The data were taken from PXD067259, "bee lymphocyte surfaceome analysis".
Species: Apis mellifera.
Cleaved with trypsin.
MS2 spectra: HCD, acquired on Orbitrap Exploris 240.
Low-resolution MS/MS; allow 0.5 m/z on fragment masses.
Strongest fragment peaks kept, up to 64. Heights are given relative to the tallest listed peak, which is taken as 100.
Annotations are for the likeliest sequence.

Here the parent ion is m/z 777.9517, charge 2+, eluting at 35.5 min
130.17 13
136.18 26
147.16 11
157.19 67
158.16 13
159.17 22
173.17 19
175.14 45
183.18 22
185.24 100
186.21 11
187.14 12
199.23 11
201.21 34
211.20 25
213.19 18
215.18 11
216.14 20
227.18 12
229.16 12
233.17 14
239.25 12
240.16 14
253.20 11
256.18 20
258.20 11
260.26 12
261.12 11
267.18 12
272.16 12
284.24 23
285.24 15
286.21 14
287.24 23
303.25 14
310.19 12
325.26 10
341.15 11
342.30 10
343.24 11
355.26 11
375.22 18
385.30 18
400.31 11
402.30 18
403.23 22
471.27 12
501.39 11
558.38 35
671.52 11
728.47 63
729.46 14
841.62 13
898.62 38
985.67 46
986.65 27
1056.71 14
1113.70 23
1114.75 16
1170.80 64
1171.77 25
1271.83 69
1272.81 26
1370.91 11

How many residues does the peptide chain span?
17 residues.

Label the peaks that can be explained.
y1	175.14
y2	303.25
y3	402.30
y4	501.39
y5	558.38
y6	671.52
y7	728.47
y8	841.62
y9	898.62
y10	985.67
y11	1056.71
y12	1113.70
y13	1170.80
y14	1271.83
y15	1370.91
b2	185.24
b3	284.24
b4	385.30
a3	256.18
a6	471.27
a2 or y1-H2O	157.19
y7+i	729.46
y10+i	986.65
y12+i	1114.75
y13+i	1171.77
y14+i	1272.81

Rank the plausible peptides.
1) ALVTGGASGLGLGVVQR [99%]

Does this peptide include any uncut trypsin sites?
No.

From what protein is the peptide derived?
3-hydroxyacyl-CoA dehydrogenase type-2 (725274, A0A7M7G1R7), residues 6 to 22.

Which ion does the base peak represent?
At m/z 185.24 the ion is b2, which denotes the first 2 residues (AL), charge 1+.